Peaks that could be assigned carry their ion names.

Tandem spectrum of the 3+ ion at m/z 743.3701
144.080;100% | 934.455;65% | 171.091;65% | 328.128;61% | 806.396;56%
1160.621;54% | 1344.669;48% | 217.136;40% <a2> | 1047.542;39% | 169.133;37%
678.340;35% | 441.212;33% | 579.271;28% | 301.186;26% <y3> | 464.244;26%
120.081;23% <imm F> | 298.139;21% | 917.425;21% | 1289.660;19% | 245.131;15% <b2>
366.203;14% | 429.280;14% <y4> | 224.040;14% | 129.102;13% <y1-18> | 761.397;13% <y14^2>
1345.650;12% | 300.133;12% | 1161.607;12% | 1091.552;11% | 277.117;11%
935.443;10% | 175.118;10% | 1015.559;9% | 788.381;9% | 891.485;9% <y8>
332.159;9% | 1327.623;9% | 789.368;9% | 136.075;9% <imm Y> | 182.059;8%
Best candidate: IMFEGEPYAVEASEFVKPGK
Estimated probability: 0.90
Alternatives: n/a
Modified residues: none
Share of listed intensity explained: 16%
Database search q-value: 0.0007

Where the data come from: Digestion protease: trypsin. The experiment used Q Exactive HF as its mass spectrometer.